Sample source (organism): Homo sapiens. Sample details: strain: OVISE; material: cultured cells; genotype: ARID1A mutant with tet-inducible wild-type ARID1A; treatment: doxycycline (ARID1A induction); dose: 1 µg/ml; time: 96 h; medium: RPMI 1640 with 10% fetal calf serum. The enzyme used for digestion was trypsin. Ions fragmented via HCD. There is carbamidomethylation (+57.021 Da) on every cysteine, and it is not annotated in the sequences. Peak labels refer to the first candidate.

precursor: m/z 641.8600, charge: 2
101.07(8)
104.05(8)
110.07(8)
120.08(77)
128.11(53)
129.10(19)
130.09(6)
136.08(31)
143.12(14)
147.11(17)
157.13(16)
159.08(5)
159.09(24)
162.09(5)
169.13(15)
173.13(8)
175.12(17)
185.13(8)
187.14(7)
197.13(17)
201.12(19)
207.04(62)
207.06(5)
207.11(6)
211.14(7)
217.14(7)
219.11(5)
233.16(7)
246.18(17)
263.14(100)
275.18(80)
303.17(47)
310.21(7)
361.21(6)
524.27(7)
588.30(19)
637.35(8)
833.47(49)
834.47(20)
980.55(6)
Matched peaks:
- y1 +K, 147.11
- y2 +V, 246.18
- y3 +D, 361.21
- y4 +Y, 524.27
- y5 +I, 637.35
- y7 +PV, 833.47
- b2 +[Acetyl]-LF, 303.17
- y1-H2O, 129.10
- y1-NH3, 130.09
- a1, 128.11
- a2, 275.18
- int. PV-CO, 169.13
- int. PV, 197.13
- int. PVI, 310.21
- int. PVIYD, 588.30
- immonium F, 120.08
- immonium Y, 136.08
Best candidate: [Acetyl]-LFFPVIYDVK (confident, 99%)
PTMs: acetylation on the N-terminus
Error: +3.5 ppm
Matched intensity: 56%
Bonds covered: 7 of 9
Organism: Homo sapiens